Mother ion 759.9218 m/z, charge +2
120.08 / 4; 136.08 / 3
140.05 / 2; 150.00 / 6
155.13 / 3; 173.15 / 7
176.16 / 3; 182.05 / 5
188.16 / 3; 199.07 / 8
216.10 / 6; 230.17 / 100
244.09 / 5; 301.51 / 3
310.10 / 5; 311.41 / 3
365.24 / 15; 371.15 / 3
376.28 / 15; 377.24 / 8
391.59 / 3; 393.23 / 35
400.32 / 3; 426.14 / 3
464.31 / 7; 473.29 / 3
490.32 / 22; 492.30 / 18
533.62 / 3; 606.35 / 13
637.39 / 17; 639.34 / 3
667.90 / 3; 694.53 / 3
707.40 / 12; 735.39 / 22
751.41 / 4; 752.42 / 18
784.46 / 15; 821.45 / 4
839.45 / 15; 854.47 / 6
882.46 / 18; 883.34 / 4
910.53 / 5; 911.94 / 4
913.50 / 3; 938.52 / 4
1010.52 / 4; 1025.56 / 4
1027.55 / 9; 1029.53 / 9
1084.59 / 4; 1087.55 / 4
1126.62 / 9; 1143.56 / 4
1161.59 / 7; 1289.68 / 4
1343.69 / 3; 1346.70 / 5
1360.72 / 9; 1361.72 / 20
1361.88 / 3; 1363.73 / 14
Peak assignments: y1 (376.28), y2 (490.32), y3 (637.39), y4 (784.46), y5 (913.50), y6 (1027.55), y7 (1126.62), b1 (393.23), b2 (492.30), b3 (606.35), b4 (735.39), b5 (882.46), b6 (1029.53), b7 (1143.56), y2-NH3 (473.29), y6-NH3 (1010.52), a1 (365.24), a2 (464.31), a4 (707.40), a5 (854.47), parent-NH3^2+ (751.41), internal-NE-CO (216.10), internal-NE (244.09), imm(F) (120.08), imm(Y) (136.08), whole tag (230.17)
Putative peptide: [TMT6plex]-YVNEFFNK[TMT6plex] 99%
PTMs: a TMT 6/10/11-plex tag on the N-terminus and a TMT 6/10/11-plex tag on K8 | Chemical formula: C67[13C]8H109N13[15N]2O18 | Calculated mass: 1517.8284 Da | Explained intensity: 64% | Cleavages seen: 7 of 7 | Residues the ladder does not order: none

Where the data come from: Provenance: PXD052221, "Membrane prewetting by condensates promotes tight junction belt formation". Derived from Canis lupus familiaris. APEX2 biotin-phenol labelling, SP3 digestion with trypsin, TMT10plex labelling, high-pH fractionation into 6 fractions, nanoLC on Orbitrap Fusion Lumos, data-dependent acquisition. Recorded for this sample: strain: MDCK-II. Enzymatic digestion was performed using trypsin. Spectrometer: Orbitrap Fusion Lumos.